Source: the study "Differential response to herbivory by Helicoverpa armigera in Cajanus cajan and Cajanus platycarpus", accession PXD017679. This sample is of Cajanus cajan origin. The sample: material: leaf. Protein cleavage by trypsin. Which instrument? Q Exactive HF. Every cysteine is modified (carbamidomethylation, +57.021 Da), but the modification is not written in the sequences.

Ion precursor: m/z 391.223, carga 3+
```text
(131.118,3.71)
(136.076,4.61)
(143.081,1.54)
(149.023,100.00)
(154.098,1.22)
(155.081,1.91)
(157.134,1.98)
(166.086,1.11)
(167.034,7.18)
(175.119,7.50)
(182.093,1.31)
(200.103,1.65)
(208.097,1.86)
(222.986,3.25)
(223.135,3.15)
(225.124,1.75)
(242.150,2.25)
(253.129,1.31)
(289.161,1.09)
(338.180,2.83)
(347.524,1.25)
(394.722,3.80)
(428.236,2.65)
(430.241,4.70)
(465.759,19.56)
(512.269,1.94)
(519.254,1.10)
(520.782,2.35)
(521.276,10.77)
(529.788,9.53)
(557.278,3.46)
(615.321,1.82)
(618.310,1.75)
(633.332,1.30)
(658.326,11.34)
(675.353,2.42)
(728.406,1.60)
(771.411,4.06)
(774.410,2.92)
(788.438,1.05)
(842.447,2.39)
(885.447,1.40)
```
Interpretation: IQAALTENRR - 0.99
Modifications: none; Theoretical neutral mass: 1170.6469 Da; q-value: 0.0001; Taxon: Cajanus cajan; Precursor neutral mass: 1170.647 Da; Stretches of unproven order: T6-E7, N8-R9
Matched peaks: 175.119: y(1) | 223.135: y(3)++ | 225.124: b(2)-NH3 | 242.150: b(2) | 338.180: y(5)++ | 394.722: y(6)++ | 428.236: y(3)-NH3 | 430.241: y(7)++ | 465.759: y(8)++ | 520.782: y(9)-H2O++ | 521.276: y(9)-NH3++ | 529.788: y(9)++ | 557.278: y(4)-NH3 | 658.326: y(5)-NH3 | 675.353: y(5) | 771.411: y(6)-NH3 | 788.438: y(6) | 842.447: y(7)-NH3